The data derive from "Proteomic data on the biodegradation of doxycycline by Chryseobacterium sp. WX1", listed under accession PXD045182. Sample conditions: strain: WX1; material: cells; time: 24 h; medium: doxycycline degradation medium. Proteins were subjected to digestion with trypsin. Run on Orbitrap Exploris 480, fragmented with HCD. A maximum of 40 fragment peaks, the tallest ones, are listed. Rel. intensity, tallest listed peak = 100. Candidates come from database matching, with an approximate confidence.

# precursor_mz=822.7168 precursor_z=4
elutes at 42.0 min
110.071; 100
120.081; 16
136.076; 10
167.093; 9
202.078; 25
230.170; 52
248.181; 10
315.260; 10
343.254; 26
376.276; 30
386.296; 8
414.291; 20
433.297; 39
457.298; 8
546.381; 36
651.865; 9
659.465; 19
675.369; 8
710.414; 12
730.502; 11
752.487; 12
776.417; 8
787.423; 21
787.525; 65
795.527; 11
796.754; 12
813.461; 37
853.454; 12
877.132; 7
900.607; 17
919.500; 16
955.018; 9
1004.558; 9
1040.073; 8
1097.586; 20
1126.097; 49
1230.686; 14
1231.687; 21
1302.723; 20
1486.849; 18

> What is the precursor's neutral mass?
The value is 3286.838 Da, the product of (m/z − 1.00728) and 4.

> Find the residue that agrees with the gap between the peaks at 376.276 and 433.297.
Difference 57.021, in line with glycine (G) (residue mass 57.021).

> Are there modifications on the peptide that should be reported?
Yes, this peptide carries a TMT 6/10/11-plex tag on the N-terminus, a TMT 6/10/11-plex tag on K10 and a TMT 6/10/11-plex tag on K25.

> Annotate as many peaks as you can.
[(376.276, "y1"), (433.297, "y2"), (546.381, "y3"), (659.465, "y4"), (730.502, "y5"), (787.525, "y6"), (900.607, "y7"), (675.369, "b4"), (776.417, "b5"), (813.461, "b10²⁺"), (919.500, "b12²⁺"), (955.018, "b13²⁺"), (1004.558, "b14²⁺"), (1040.073, "b15²⁺"), (1097.586, "b16²⁺"), (1126.097, "b17²⁺"), (796.754, "b18³⁺"), (853.454, "b20³⁺"), (877.132, "b21³⁺"), (110.071, "imm H"), (120.081, "imm F"), (230.170, "whole tag")]

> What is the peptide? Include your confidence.
1. (tmt)-MSNITFTMIK(tmt)PDAVADGHIGAILGK(tmt) (prob. 99%)

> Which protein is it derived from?
Nucleoside diphosphate kinase (ndk, A0A0N0IW66, Chryseobacterium indologenes), residues 1 to 25; it is shared, with other genes numbering 1.

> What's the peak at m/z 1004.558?
m/z 1004.558 is identified as b14²⁺, representing the first 14 residues (MSNITFTMIKPDAV), charge 2+.